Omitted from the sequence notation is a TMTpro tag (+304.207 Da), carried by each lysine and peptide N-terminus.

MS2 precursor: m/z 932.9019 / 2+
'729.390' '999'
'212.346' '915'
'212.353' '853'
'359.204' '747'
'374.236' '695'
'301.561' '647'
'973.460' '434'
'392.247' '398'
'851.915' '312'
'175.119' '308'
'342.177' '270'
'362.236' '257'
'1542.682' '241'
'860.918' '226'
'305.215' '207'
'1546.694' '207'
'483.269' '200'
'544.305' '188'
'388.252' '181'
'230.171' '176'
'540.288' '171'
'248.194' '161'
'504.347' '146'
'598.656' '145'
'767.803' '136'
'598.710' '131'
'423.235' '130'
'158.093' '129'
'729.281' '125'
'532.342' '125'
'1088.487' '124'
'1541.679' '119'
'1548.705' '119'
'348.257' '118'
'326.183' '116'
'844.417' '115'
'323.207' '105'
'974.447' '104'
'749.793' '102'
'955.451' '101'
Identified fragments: y1-NH3 158.093 | y1 175.119 | tag ion 305.215 | y3-NH3 342.177 | y3 359.204 | b1 392.247 | y6 729.390 | y7 844.417 | y8-H2O 955.451 | y8 973.460 | y9 1088.487
Rank 1: SM[Oxidation]S[Phospho]ADEDLQEPSR
How sure: tentative, 50%
Other candidates: S[Phospho]M[Oxidation]SADEDLQEPSR (tentative, 50%)
The fragments leave the site open.

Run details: Material from Mus musculus was analysed. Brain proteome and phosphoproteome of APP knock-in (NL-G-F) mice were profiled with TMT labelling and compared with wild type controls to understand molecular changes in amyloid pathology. Sample conditions: material: brain. The proteins underwent trypsin digestion. Precursors were fragmented using HCD; instrument: Q Exactive HF.